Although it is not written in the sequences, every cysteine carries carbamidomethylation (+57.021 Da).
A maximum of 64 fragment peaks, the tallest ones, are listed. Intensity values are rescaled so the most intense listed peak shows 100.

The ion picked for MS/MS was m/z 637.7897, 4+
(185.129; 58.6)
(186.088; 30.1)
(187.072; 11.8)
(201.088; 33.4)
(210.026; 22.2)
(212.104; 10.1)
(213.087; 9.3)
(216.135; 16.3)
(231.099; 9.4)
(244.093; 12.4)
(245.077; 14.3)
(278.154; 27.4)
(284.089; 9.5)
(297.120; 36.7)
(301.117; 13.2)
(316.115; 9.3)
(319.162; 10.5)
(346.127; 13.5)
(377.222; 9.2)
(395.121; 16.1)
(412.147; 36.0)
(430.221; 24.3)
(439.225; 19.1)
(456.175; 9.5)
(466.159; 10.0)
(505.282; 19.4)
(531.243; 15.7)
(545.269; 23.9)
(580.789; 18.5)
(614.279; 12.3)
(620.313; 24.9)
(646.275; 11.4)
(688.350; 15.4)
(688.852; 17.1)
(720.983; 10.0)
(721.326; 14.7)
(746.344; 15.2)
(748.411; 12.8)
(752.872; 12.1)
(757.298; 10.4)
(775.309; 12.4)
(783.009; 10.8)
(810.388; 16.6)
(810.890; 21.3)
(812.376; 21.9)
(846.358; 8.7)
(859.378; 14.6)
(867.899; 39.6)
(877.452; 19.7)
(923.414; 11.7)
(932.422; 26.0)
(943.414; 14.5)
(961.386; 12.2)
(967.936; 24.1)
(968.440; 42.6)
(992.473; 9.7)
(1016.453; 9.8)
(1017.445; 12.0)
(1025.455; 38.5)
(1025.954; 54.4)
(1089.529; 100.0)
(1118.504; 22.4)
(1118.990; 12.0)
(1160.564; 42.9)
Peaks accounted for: 278.154 (y2) | 377.222 (y3) | 505.282 (y4) | 620.313 (y5) | 748.411 (y6) | 877.452 (y7) | 439.225 (y7²⁺) | 992.473 (y8) | 1089.529 (y9) | 545.269 (y9²⁺) | 1160.564 (y10) | 580.789 (y10²⁺) | 430.221 (y11³⁺) | 688.350 (y12²⁺) | 752.872 (y13²⁺) | 810.388 (y14²⁺) | 867.899 (y15²⁺) | 932.422 (y16²⁺) | 967.936 (y17²⁺) | 1025.455 (y18²⁺) | 185.129 (b2) | 614.279 (b6) | 859.378 (y15-NH3²⁺) | 923.414 (y16-H2O²⁺) | 1016.453 (y18-H2O²⁺) | 186.088 (internal GQ) | 187.072 (internal EG) | 201.088 (internal AE) | 213.087 (internal PD) | 216.135 (internal SK) | 244.093 (internal QD) | 245.077 (internal ED) | 301.117 (internal GQD) | 316.115 (internal DAE) | 688.852 (y12²⁺ isotope) | 810.890 (y14²⁺ isotope) | 968.440 (y17²⁺ isotope) | 1025.954 (y18²⁺ isotope)
Interpretation: IAEGQDAEDDESKAPDEKDQVMK (near certain)
Modifications: none; Molecular formula: C103H166N28O45S; Monoisotopic mass: 2547.1283 Da; Mass error: +0.6 ppm; Backbone bonds with an ion: 18 of 22; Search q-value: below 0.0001; Protein match: GPN-loop GTPase 3 (FGRRES_15740, Q4IQT8); Location: 212-234; Organism: Gibberella zeae; Neutral mass: 2547.130 Da

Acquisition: Sample source (organism): Fusarium graminearum. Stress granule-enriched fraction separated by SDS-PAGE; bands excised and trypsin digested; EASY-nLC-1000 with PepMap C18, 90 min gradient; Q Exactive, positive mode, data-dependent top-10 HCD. Experimental condition: extract: stress granule-enriched fraction. The digesting enzyme was trypsin. Tandem mass spectra were obtained on Q Exactive.